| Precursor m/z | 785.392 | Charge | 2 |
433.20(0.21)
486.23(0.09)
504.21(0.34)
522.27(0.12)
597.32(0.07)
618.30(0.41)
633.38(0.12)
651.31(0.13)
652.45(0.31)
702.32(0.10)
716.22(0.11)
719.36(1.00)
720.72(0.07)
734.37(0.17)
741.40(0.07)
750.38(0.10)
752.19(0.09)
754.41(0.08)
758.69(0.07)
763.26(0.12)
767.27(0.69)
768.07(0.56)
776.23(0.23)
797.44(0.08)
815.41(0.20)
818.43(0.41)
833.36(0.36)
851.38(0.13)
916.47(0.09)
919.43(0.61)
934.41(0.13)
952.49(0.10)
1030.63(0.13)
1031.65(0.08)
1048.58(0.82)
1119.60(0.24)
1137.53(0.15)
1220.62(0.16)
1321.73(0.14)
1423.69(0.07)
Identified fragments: 618.30 [y6], 719.36 [y7 +T], 818.43 [y8 +V], 919.43 [y9 +T], 1048.58 [y10 +E], 1119.60 [y11 +A], 1220.62 [y12 +T], 1321.73 [y13 +T], 522.27 [b5], 651.31 [b6 +E], 851.38 [b8 +TV], 952.49 [b9 +T], 1137.53 [b11 +NA], 1423.69 [b14 +NTA], 486.23 [y5-H2O], 702.32 [y7-NH3], 652.45 [y13-H2O^2], 633.38 [b6-H2O], 734.37 [b7-H2O], 833.36 [b8-H2O], 934.41 [b9-H2O], 433.20 [y4 or b4-H2O], 504.21 [y5 or b5-H2O], 776.23 [precursor-H2O^2]
Top candidate: TFTTAETVTNANTAK (confident, 99%)
Matched intensity: 72%
Backbone bonds with an ion: 10 of 14
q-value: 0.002
Measured neutral mass: 1568.769 Da
Residues the ladder does not order: T1-F2, N10-A11, N12-A14

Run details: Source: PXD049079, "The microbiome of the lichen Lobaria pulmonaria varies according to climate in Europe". Sample conditions: organism: Lobaria pulmonaria; material: lichen thallus; extract: SDS-PAGE gel band tryptic digest. Digestion enzyme: trypsin. Recorded with CID fragmentation (instrument: LTQ Orbitrap Elite). Fragment masses are of low resolution, good to about 0.5 m/z.